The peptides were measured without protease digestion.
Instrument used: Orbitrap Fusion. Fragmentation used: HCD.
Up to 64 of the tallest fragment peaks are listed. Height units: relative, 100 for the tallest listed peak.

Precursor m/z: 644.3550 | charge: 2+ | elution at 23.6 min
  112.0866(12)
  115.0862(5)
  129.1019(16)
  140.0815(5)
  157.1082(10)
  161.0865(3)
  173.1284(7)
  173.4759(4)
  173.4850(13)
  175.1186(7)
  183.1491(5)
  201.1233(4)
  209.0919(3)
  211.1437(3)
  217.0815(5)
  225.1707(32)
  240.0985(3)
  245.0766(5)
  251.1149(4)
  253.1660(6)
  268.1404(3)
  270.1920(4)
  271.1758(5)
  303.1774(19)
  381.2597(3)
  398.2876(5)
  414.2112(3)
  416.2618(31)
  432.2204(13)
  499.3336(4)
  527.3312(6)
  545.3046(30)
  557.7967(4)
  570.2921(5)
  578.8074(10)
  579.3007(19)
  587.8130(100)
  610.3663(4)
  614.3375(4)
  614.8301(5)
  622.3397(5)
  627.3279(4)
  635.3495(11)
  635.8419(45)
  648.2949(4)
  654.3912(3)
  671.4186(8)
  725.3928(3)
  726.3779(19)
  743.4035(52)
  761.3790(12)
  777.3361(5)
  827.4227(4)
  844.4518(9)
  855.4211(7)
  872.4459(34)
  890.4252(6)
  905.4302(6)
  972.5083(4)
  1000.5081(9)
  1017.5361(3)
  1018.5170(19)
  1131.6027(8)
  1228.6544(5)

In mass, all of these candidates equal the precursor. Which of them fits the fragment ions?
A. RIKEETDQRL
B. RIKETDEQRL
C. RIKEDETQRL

B = RIKETDEQRL.

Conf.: very strong
What each peak is:
743.4035 → b6
635.8419 → prec-NH3(2+)
872.4459 → b7
416.2618 → y3
545.3046 → y4
726.3779 → b6-NH3
1018.5170 → y8
112.0866 → imm. R-NH3
761.3790 → y6
635.3495 → prec-H2O(2+)
578.8074 → b9(2+)
1000.5081 → b8
844.4518 → a7
1131.6027 → y9
855.4211 → b7-NH3
527.3312 → b4
253.1660 → b2-NH3
890.4252 → y7
271.1758 → y2-NH3
217.0815 → TD internal
398.2876 → b3
245.0766 → DE internal
570.2921 → b9-NH3(2+)
972.5083 → a8
270.1920 → b2
557.7967 → y9-NH3(2+)
610.3663 → b5-H2O
499.3336 → a4
725.3928 → b6-H2O
381.2597 → b3-NH3
414.2112 → EQR internal